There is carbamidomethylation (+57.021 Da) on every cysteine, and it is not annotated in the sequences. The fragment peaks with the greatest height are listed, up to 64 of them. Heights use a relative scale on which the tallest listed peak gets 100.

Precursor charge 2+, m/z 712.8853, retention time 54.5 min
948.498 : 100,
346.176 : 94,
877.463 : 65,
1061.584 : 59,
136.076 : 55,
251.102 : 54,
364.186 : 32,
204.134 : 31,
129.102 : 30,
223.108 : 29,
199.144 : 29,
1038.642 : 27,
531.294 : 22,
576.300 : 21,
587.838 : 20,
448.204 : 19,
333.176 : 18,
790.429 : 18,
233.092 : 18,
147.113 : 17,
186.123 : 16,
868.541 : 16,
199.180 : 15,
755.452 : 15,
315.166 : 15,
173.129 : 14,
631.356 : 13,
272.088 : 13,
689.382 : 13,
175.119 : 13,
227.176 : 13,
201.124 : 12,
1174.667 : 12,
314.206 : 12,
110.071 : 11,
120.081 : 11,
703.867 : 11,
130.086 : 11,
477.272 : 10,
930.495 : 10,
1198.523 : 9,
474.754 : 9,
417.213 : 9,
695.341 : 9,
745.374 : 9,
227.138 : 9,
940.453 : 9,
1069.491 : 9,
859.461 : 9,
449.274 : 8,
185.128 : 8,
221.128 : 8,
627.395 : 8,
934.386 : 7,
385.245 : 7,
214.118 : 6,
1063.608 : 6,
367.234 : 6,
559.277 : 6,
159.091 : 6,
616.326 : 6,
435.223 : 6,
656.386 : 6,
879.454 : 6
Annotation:
ion	m/z
y1	147.113
y2	204.134
y3	333.176
y4	448.204
y5	576.300
y6	689.382
y7	790.429
y8	877.463
y9	948.498
y9^2+	474.754
y10	1061.584
y10^2+	531.294
y11	1174.667
y11^2+	587.838
y12^2+	631.356
b2	251.102
b3	364.186
b4	477.272
y1-H2O	129.102
y1-NH3	130.086
y2-H2O	186.123
y3-H2O	315.166
y5-NH3	559.277
y9-H2O	930.495
b2-H2O	233.092
b3-H2O	346.176
a2	223.108
a4	449.274
internal SI-CO	173.129
internal LA	185.128
internal IL-CO	199.180
internal SI	201.124
internal IL	227.176
internal SIL	314.206
internal SILA	385.245
Imm-Y	136.076
Ranked matches: {"YSILASTLKDEGK": 0.99}
Calculated mass: 1423.7559 Da
Mass error: +0.1 ppm
Share of listed intensity explained: 76%
Bonds covered: 12 of 12
Protein's organism: Mus musculus
Precursor neutral mass: 1423.756 Da
Specificity: one end was not made by the enzyme
Order taken from the database: none

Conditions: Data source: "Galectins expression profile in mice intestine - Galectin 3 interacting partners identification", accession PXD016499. Sampled organism(s): Mus musculus. Conditions of this sample: strain: C57BL/6; material: jejunum enterocytes. Protein digestion was performed with trypsin. Fragmentation was carried out by HCD.